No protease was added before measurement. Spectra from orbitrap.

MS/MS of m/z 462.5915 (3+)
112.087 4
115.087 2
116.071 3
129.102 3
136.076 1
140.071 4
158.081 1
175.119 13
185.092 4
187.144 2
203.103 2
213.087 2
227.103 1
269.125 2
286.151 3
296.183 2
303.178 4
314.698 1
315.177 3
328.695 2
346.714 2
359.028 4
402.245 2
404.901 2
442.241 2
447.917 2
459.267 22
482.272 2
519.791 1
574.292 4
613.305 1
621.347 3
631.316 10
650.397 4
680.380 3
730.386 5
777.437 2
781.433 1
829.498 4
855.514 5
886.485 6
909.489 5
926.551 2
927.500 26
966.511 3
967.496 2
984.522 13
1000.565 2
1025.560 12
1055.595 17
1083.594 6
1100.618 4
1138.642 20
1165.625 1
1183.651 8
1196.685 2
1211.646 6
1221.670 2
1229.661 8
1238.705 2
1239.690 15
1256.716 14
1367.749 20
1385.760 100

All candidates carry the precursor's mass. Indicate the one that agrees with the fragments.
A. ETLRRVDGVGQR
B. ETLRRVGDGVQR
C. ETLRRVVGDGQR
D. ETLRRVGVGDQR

B
Looking at matched b and y ions, we get 11 for A, 14 for B, 9 for C and 10 for D.

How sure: 99%
Peak identities:
  1385.760 prec
  927.500 b8
  459.267 y4
  1138.642 y10-17
  1055.595 a10
  1239.690 y11-17
  1256.716 y11
  984.522 b9
  175.119 y1
  1025.560 y9-17
  631.316 y6
  1183.651 a11
  1211.646 b11
  886.485 y8
  1083.594 b10
  909.489 b8-18
  730.386 y7
  303.178 y2
  112.087 immonium R-17
  574.292 y5
  966.511 b9-18
  286.151 y2-17
  1238.705 y11-18
  402.245 y3
  482.272 b4-18
  328.695 b5(2+)
  203.103 a2
  213.087 b2-18
  967.496 b9-17
  442.241 y4-17
  613.305 y6-18